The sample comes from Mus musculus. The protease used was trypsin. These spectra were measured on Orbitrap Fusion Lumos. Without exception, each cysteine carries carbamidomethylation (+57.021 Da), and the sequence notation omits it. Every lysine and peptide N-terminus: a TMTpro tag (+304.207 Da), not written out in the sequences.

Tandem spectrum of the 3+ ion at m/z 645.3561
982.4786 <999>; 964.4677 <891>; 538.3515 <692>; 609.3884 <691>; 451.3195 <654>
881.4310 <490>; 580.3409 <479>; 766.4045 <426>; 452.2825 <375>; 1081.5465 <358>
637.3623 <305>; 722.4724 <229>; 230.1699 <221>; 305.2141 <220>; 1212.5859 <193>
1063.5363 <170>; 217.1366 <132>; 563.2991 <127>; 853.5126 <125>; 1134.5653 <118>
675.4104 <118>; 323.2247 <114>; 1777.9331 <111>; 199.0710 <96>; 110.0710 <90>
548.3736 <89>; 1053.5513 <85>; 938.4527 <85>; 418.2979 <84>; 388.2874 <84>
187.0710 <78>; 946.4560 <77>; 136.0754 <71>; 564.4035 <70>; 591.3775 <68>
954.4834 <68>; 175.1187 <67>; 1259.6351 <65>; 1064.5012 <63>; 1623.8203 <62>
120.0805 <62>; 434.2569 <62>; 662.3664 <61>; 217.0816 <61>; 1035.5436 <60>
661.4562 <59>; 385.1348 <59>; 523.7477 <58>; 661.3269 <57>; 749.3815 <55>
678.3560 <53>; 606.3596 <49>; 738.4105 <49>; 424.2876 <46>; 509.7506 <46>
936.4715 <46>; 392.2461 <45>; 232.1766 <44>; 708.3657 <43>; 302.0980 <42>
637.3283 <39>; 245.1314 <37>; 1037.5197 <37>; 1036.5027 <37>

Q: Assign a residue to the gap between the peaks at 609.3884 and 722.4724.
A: The gap amounts to 113.0840; the matching residue is leucine or isoleucine (L/I) at residue mass 113.0841.

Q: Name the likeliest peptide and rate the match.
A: FQGEDTVMIASK
Estimated confidence: secure

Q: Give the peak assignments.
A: y1 451.3195, y2 538.3515, y3 609.3884, y4 722.4724, y5 853.5126, b1 452.2825, b2 580.3409, b3 637.3623, b4 766.4045, b5 881.4310, b6 982.4786, b7 1081.5465, b8 1212.5859, y3-H2O 591.3775, b4-NH3 749.3815, b6-H2O 964.4677, b7-H2O 1063.5363, a1 424.2876, a4 738.4105, a6 954.4834, a7 1053.5513, int. GE 187.0710, int. DT-H2O 199.0710, int. DT 217.0816, int. MI-CO 217.1366, int. MI 245.1314, int. GED 302.0980, F immonium 120.0805, whole tag 305.2141

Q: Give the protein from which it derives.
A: Kinesin-1 heavy chain (Kif5b, Q61768), residues 33 to 44.

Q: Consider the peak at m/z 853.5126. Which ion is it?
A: Ion: y5. m/z: 853.5126. Corresponds to the last 5 residues (MIASK), charge 1+.

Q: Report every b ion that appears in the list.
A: b1, b2, b3, b4, b5, b6, b7 and b8.

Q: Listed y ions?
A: y1, y2, y3, y4 and y5.